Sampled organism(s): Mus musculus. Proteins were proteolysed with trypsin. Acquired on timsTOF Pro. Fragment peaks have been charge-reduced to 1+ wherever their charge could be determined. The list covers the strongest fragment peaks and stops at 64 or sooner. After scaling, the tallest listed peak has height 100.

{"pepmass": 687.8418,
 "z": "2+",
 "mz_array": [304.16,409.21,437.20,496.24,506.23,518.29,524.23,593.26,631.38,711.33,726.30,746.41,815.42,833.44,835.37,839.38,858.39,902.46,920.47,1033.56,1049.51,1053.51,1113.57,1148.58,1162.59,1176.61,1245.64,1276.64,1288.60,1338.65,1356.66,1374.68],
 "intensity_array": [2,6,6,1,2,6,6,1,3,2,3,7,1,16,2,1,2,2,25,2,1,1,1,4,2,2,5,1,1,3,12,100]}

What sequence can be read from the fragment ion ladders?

At charge 2+, a precursor m/z of 687.8418 gives a neutral mass of 1373.669 Da.

The y series is read from the C-terminus and starts from water plus a proton (19.018):
y2 304.16: +285.14 = a gap that may be E + R, or V + W (this step gives no order)
y? 518.29: +214.13 = a gap that may be L/I + T (this step gives no order)
y? 631.38: +113.09 = L/I
y? 746.41: +115.03 = D
y? 833.44: +87.03 = S
y? 920.47: +87.03 = S
y? 1033.56: +113.09 = L/I
y? 1148.58: +115.02 = D
y? 1245.64: +97.06 = P
The last y ion falls 129.04 short of MH+, which corresponds to E

That gives EPDLSSDL[gap 214.13][gap 285.14]; these steps do not settle the rest. Any L could be I.

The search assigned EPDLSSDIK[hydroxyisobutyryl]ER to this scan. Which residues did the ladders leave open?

K[hydroxyisobutyryl] accounts for the 214.13 gap (calc. 214.132).
ER accounts for the 285.14 gap (calc. 285.144).
The whole peptide comes to 1373.667 Da, against 1373.669 measured.

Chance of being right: 0.90
Peak assignments: y(2) at 304.16 | b(4)-18 at 437.20 | y(3) at 518.29 | b(5)-18 at 524.23 | y(4) at 631.38 | b(7)-18 at 726.30 | y(5) at 746.41 | y(6)-18 at 815.42 | y(6) at 833.44 | b(8)-18 at 839.38 | y(7)-18 at 902.46 | y(7) at 920.47 | y(8) at 1033.56 | b(9)-18 at 1053.51 | y(9) at 1148.58 | y(10) at 1245.64 | precursor at 1374.68